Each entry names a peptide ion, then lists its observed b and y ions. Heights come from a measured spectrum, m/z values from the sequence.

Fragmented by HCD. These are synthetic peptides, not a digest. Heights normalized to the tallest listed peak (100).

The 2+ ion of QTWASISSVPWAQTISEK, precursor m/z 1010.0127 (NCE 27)
1059.547: 100 y_9; 1332.679: 42 y_12; 1532.796: 19 y_14
1245.647: 14 y_11; 1158.615: 11 y_10; 363.187: 8 y_3
1445.763: 8 y_13; 487.230: 7 b_4; 1603.833: 7 y_15
577.319: 6 y_5; 776.415: 6 y_7; 230.114: 5 b_2
687.346: 4 b_6; 574.262: 3 b_5; 705.378: 3 y_6
416.193: 2 b_3; 774.378: 2 b_7; 962.494: 2 y_8
1789.912: 2 y_16; 147.113: 1 y_1; 476.271: 1 y_4

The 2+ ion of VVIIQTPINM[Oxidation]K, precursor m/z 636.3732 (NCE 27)
199.144: 100 b_2; 312.228: 87 b_3; 618.328: 73 y_5
719.376: 70 y_6; 960.518: 70 y_8; 847.434: 64 y_7
1073.602: 52 y_9; 408.191: 16 y_3; 425.312: 15 b_4
537.305: 14 y_9²⁺; 424.221: 10 y_7²⁺; 480.763: 9 y_8²⁺
654.419: 6 b_6; 294.148: 5 y_2; 553.371: 5 b_5
309.668: 3 y_5²⁺; 521.275: 3 y_4; 147.113: 2 y_1
586.839: 2 y_10²⁺; 1172.671: 2 y_10

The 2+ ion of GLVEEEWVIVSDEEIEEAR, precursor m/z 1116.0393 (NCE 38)
1289.622: 100 y_11; 1077.469: 86 y_9; 1176.538: 79 y_10
875.411: 70 y_7; 246.156: 58 y_2; 1388.690: 47 y_12
175.119: 37 y_1; 375.199: 32 y_3; 617.325: 32 y_5
270.181: 27 b_3; 990.437: 24 y_8; 746.368: 21 y_6
504.241: 20 y_4; 171.113: 19 b_2; 1574.770: 18 y_13
399.224: 17 b_4; 657.309: 15 b_6; 843.388: 15 b_7
942.457: 11 b_8; 1703.812: 5 y_14; 1055.541: 1 b_9

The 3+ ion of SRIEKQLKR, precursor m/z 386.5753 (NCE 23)
416.298: 100 y_3; 486.267: 87 b_4; 614.362: 82 b_5
336.729: 69 y_5²⁺; 544.357: 50 y_4; 371.714: 43 b_6²⁺
492.303: 42 b_8²⁺; 175.119: 35 y_1; 272.682: 33 y_4²⁺
303.214: 29 y_2; 428.256: 17 b_7²⁺; 457.793: 13 y_7²⁺
244.140: 10 b_2; 307.685: 10 b_5²⁺; 357.224: 10 b_3
208.653: 3 y_3²⁺; 401.251: 3 y_6²⁺; 855.505: 3 b_7
672.452: 2 y_5

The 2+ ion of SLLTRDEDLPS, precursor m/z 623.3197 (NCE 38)
930.453: 100 b_8; 203.103: 85 y_2; 1043.537: 14 b_9
201.123: 5 b_2; 815.426: 4 b_7; 1045.516: 4 y_9
571.356: 2 b_5; 686.383: 2 b_6; 932.432: 2 y_8
314.207: 1 b_3

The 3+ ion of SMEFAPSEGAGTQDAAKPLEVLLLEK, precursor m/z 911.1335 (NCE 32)
1083.586: 100 y_21²⁺; 348.122: 49 b_3; 219.080: 41 b_2
1053.655: 30 y_9; 1119.105: 19 y_22²⁺; 927.023: 18 y_18²⁺
389.239: 15 y_3; 1035.060: 14 y_20²⁺; 495.191: 13 b_4
502.324: 12 y_4; 566.228: 10 b_5; 862.993: 9 y_16²⁺
991.544: 9 y_19²⁺; 615.408: 8 y_5; 1192.639: 8 y_23²⁺
276.155: 7 y_2; 1181.750: 7 y_10; 1252.787: 7 y_11
1323.825: 7 y_12; 147.113: 5 y_1; 714.476: 5 y_6
1438.852: 5 y_13; 898.512: 4 y_17²⁺; 1257.160: 3 y_24²⁺
1724.979: 3 y_16; 834.483: 2 y_15²⁺; 843.519: 2 y_7
1566.910: 2 y_14; 662.416: 1 y_12²⁺; 1667.958: 1 y_15

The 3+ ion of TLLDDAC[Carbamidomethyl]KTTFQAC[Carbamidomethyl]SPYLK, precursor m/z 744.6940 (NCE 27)
1009.471: 100 y_17²⁺; 952.930: 54 y_16²⁺; 215.139: 53 b_2
838.413: 32 y_7; 895.416: 23 y_15²⁺; 767.376: 20 y_6
722.369: 18 y_12²⁺; 966.471: 17 y_8; 1315.635: 16 y_11
802.384: 15 y_13²⁺; 147.113: 13 y_1; 520.313: 13 y_4
1113.540: 12 y_9; 260.197: 10 y_2; 607.345: 10 y_5
837.903: 9 y_14²⁺; 328.223: 7 b_3; 443.250: 5 b_4
1066.014: 5 y_18²⁺; 1214.587: 5 y_10; 1266.604: 4 b_11

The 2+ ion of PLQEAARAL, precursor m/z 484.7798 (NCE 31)
758.416: 100 y_7; 630.357: 49 y_6; 871.500: 42 y_8
501.314: 26 y_5; 211.144: 23 b_2; 339.203: 10 b_3
430.277: 8 y_4; 359.240: 3 y_3; 383.714: 3 b_7²⁺
419.233: 3 b_8²⁺; 468.245: 3 b_4; 132.102: 2 y_1
837.458: 2 b_8; 251.161: 1 y_5²⁺; 379.711: 1 y_7²⁺

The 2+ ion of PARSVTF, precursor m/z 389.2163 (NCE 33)
166.086: 100 y_1; 511.299: 65 b_5; 680.373: 51 y_6
412.230: 36 b_4; 612.346: 29 b_6; 267.134: 26 y_2
256.153: 17 b_5²⁺; 206.619: 14 b_4²⁺; 325.198: 14 b_3
609.336: 9 y_5; 169.097: 5 b_2; 306.677: 3 b_6²⁺

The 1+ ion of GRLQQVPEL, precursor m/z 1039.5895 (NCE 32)
583.331: 100 b_5; 908.495: 100 b_8; 682.399: 96 b_6
358.197: 48 y_3; 455.272: 48 b_4; 327.214: 43 b_3
214.130: 30 b_2